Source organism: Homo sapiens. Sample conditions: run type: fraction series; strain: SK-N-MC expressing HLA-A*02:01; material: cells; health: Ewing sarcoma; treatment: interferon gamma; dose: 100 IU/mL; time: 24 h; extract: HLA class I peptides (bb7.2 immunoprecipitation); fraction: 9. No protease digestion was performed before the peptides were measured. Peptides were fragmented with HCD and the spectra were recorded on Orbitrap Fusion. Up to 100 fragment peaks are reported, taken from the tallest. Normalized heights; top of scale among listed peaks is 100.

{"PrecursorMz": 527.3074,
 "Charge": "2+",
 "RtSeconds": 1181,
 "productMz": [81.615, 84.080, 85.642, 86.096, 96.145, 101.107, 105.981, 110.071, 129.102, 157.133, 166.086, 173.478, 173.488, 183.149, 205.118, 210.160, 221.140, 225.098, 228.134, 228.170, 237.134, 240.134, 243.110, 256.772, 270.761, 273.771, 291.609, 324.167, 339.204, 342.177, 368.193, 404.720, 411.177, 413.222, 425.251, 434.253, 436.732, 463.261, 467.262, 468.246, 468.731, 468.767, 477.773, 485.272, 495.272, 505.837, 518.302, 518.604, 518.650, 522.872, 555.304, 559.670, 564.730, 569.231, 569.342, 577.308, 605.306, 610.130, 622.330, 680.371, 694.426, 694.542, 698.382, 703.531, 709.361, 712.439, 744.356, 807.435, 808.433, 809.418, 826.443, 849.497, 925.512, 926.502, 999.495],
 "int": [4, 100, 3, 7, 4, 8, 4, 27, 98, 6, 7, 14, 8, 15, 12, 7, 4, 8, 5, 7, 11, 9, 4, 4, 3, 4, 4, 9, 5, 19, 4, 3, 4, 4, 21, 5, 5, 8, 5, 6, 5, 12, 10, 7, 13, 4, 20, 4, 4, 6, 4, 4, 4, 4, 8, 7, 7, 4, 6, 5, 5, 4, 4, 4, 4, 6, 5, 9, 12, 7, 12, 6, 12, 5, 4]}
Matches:
* KVQEKVHSV | almost certain, 99%
Modifications: none; Formula: C46H80N14O14; Monoisotopic mass: 1052.5978 Da; Mass error: +2.3 ppm; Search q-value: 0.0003; Order not fixed by the main ion series: K5-V6
What each peak is: {"y2 +SV": 205.118, "y3 +H": 342.177, "y5 +KV": 569.342, "y6 +E": 698.382, "y7 +Q": 826.443, "y8 +V": 925.512, "y8 2+": 463.261, "b2 +KV": 228.170, "b4 +QE": 485.272, "b6 +KV": 712.439, "b7 +H": 849.497, "b7 2+": 425.251, "b8 2+ +S": 468.767, "y3-H2O": 324.167, "y6-H2O": 680.371, "y7-H2O": 808.433, "y7-NH3": 809.418, "y7-H2O 2+": 404.720, "b2-H2O": 210.160, "b3-NH3": 339.204, "b4-H2O": 467.262, "b4-NH3": 468.246, "b6-H2O": 694.426, "a1": 101.107, "precursor-H2O 2+": 518.302, "imm. K-NH3": 84.080, "imm. H": 110.071}